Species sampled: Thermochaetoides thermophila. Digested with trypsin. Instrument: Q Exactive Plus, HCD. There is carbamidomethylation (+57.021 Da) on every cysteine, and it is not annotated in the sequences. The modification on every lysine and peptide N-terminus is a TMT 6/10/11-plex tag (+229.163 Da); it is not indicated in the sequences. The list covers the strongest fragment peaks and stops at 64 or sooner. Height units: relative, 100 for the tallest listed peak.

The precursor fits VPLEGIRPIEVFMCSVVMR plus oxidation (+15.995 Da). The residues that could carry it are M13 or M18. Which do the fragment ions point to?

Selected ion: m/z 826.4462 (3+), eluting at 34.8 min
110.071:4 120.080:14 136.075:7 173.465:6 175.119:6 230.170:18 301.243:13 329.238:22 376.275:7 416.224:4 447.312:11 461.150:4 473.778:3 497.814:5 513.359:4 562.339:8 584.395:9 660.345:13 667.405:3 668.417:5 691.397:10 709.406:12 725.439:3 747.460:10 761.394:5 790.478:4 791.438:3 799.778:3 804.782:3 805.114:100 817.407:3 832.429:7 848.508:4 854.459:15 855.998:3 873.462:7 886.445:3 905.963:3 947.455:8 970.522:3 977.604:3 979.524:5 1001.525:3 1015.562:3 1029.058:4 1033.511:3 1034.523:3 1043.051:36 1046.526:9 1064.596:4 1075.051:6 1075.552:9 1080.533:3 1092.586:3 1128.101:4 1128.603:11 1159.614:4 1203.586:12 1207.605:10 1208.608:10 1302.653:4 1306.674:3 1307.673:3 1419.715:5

Placement on M18 fits b13(2+) at 855.998, b15(2+) at 979.524 and b16(2+) at 1029.058; placement on M13 does not. Modification site M18, peptide VPLEGIRPIEVFMCSVVM[Oxidation]R.

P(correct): 95%
Peak labels: [(805.11, "prec-CH4SO(3+)"), (1043.05, "y18-CH4SO(2+)"), (329.24, "b1"), (230.17, "intact tag"), (120.08, "Imm-F"), (301.24, "a1"), (1075.55, "y18(2+)+i"), (1075.05, "y18(2+)"), (175.12, "y1"), (497.81, "b7(2+)"), (668.42, "b4"), (979.52, "b15(2+)"), (1419.72, "y12-CH4SO"), (1029.06, "b16(2+)"), (790.48, "b12(2+)"), (725.44, "b5"), (977.60, "b7-NH3"), (667.41, "b10(2+)"), (970.52, "b15-H2O(2+)"), (856.00, "b13(2+)"), (1080.53, "y9-CH4SO")]